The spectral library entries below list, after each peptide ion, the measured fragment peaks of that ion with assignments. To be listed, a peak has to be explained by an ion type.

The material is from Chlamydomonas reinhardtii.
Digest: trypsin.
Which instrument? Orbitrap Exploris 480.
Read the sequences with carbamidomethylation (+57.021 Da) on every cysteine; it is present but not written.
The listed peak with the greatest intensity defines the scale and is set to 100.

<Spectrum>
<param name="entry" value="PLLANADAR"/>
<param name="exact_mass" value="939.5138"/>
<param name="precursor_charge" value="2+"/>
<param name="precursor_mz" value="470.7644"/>
<mz_array>158.093 175.120 183.150 186.088 199.181 211.145 227.176 229.130 246.156 299.171 324.229 361.183 372.151 395.266 432.220 529.237 546.263 600.274 617.301 695.373 713.358 730.386 843.470</mz_array>
<intensity_array>1.99 9.06 67.14 1.36 3.18 43.99 1.49 1.71 45.85 1.34 9.03 2.80 1.30 3.14 3.77 2.27 16.56 1.51 50.54 3.49 2.82 100.00 35.89</intensity_array>
<annotation>"y1-NH3" "y1" "a2" "int AN" "int LL-CO" "b2" "int LL" "y2-NH3" "y2" "int LAN" "b3" "y3" "int ANAD" "b4" "y4" "y5-NH3" "y5" "y6-NH3" "y6" "b7" "y7-NH3" "y7" "y8"</annotation>
</Spectrum>
Chance of being right: 0.99